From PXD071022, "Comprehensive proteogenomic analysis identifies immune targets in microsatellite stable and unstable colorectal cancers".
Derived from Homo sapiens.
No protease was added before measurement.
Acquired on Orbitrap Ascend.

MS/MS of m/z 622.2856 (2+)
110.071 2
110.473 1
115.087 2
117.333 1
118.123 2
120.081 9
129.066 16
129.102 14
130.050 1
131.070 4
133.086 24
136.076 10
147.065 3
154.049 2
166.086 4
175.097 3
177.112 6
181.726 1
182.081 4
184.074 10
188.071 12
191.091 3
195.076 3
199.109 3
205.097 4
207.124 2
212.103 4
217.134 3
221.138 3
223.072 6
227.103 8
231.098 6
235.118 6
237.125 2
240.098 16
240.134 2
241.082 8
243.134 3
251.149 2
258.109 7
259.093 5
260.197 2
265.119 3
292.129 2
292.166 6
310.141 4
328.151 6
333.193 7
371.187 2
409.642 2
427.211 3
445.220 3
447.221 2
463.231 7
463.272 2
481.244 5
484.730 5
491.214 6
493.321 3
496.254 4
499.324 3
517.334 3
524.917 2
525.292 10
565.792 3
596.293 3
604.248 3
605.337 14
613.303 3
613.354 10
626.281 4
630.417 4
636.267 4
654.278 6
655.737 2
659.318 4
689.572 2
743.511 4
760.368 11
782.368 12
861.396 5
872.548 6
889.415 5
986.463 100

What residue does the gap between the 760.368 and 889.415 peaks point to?
The interval measures 129.047 and matches glutamate (E), residue mass 129.043.

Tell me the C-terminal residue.
Tryptophan [W].

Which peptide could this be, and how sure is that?
EQPETYYKW (confident)

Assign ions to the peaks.
136.076 imm. Y | 205.097 y(1) | 240.098 b(2)-18 | 241.082 b(2)-17 | 258.109 b(2) | 310.141 int PET-18 | 328.151 int PET | 333.193 y(2) | 484.730 y(7)-18^2 | 491.214 int PETY | 496.254 y(3) | 654.278 int PETYY | 659.318 y(4) | 760.368 y(5) | 782.368 int PETYYK | 889.415 y(6) | 986.463 y(7)

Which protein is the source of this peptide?
Integrator complex subunit 1 (INTS1, Q8N201), residues 619 to 627.

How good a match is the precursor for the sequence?
The calculated m/z equals 622.2851; accordingly, the error equals +0.8 ppm.

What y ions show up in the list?
y1, y2, y3, y4, y5, y6 and y7.